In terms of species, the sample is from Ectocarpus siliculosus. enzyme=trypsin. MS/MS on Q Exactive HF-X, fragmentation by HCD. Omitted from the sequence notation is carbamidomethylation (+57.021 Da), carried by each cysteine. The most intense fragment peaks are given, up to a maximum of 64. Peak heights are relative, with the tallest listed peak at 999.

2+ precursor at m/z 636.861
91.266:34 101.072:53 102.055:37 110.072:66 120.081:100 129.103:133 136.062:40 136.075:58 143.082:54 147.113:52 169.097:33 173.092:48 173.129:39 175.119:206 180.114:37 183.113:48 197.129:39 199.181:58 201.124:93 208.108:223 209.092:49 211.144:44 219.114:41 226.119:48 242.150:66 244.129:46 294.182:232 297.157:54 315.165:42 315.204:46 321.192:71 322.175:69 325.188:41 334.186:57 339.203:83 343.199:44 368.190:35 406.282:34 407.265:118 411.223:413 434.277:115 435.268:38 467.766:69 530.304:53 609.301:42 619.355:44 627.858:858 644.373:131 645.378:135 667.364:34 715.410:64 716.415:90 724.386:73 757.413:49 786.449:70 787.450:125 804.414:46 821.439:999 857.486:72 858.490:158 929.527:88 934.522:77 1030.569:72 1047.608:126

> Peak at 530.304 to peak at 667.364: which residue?
The gap equals 137.060 and corresponds to histidine (H), which has a residue mass of 137.059.

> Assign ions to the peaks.
101.072	a1
110.072	imm H
175.119	y1
208.108	b2-H2O
209.092	b2-NH3
211.144	internal PL
226.119	b2
321.192	b3-H2O
322.175	b3-NH3
334.186	y6++
339.203	b3
411.223	y8++
434.277	b4-H2O
467.766	y9++
530.304	y5
627.858	precursor-H2O++
667.364	y6
724.386	y7
804.414	y8-NH3
821.439	y8
934.522	y9
1047.608	y10

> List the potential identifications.
QPLLPGHNAGLR
How sure: 99%
Further peaks fit a co-eluting peptide: AAVTAAAAPATTVR, charge 2, m/z 635.86; its peaks: b2 143.082, b3 242.150, b4 343.199, y6 644.373, y7 715.410, y8 786.449, y9 857.486